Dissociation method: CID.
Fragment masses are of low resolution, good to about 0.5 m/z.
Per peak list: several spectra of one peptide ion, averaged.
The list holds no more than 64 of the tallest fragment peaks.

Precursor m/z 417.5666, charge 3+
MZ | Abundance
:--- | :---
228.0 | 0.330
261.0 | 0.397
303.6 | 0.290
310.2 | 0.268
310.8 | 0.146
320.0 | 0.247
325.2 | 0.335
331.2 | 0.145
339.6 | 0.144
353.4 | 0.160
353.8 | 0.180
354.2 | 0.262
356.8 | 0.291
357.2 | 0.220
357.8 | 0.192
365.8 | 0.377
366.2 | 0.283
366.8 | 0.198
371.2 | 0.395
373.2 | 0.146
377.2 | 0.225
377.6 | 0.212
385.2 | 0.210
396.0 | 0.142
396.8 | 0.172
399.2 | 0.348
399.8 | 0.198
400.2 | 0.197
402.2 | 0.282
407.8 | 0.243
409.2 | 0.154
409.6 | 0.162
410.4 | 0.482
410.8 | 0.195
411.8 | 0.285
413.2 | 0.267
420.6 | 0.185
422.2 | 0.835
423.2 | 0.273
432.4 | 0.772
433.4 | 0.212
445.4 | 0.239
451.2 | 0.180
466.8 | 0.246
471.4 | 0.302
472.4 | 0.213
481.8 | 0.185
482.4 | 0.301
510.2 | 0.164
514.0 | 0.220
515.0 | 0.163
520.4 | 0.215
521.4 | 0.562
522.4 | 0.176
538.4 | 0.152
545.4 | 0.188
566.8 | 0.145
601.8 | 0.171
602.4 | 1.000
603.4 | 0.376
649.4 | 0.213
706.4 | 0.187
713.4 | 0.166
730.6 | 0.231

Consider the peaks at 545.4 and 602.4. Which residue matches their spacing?
They sit 57.0 apart, and that matches glycine (G) (residue mass 57.0).

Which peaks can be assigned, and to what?
y4 432.4; y5 +L 545.4; y6 +G 602.4; y7 +Q 730.6; y7++ 365.8; b4 422.2; b5 +V 521.4; b6 +Q 649.4; b6++ 325.2; b7 +G 706.4; b7++ 353.8; b8++ +L 410.4; b9++ +I 466.8; precursor-H2O+++ 411.8; b4 iso1 423.2; y4 iso1 433.4; b5 iso1 522.4; y6 iso1 603.4

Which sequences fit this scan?
1) HNAVVQGLIDGK (high, 98%)

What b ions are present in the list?
b4, b5, b6, b7, b8 and b9.